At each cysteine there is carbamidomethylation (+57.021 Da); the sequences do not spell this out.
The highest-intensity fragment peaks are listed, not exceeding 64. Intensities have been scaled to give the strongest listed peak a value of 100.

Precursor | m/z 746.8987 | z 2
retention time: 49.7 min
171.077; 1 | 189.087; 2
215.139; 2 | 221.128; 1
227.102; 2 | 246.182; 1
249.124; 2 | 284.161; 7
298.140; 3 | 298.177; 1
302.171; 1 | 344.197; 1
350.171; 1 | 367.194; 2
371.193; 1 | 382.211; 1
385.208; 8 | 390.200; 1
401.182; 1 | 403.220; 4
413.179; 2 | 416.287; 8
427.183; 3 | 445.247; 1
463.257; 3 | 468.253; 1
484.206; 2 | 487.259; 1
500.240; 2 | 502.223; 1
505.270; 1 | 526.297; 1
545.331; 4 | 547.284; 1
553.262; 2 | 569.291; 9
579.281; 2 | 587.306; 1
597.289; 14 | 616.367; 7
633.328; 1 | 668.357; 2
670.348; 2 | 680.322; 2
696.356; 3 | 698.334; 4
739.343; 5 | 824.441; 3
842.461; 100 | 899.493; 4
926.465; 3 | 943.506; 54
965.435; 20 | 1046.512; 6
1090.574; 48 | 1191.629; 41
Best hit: STLTFTPEAEGLVK
Confidence: 99%
Mods: none; Chemical formula: C67H109N15O23; Calculated monoisotopic mass: 1491.7821 Da; Explained intensity: 79%; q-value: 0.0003; Protein: ATP synthase subunit alpha, chloroplastic (atpA, P26526); Position in protein: 478-491; Residues the ladder does not order: S1-T2, P7-E8, G11-L12, V13-K14
Annotated peaks:
- 171.077: b2-H2O+
- 189.087: b2+
- 215.139: internal-TL
- 221.128: internal-TF-CO
- 227.102: internal-PE
- 246.182: y2+
- 249.124: internal-TF
- 284.161: b3-H2O+
- 298.140: internal-PEA
- 302.171: b3+
- 350.171: internal-TFT
- 371.193: internal-AEGL
- 385.208: b4-H2O+
- 403.220: b4+
- 416.287: y4+
- 427.183: internal-PEAE
- 463.257: y9-H2O++
- 484.206: internal-PEAEG
- 545.331: y5+
- 587.306: y11-H2O++
- 597.289: internal-PEAEGL
- 616.367: y6+
- 633.328: b6-H2O+
- 842.461: y8+
- 943.506: y9+
- 1090.574: y10+
- 1191.629: y11+
Likely co-fragmented peptide: AGALNVPEWYDAGK (2+, m/z 745.87): y4+ 390.200, b6+ 526.297, y5+ 553.262, y6+ 739.343, y8+ 965.435

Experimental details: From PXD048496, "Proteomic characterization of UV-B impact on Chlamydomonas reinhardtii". Sample: Chlamydomonas reinhardtii. Recorded for this sample: material: cells, membrane-enriched pellet; treatment: control (UV-B blocked); time: 16 h; medium: High Salt Medium. Proteins were proteolysed with trypsin. Mass spectrometer used: Q Exactive HF.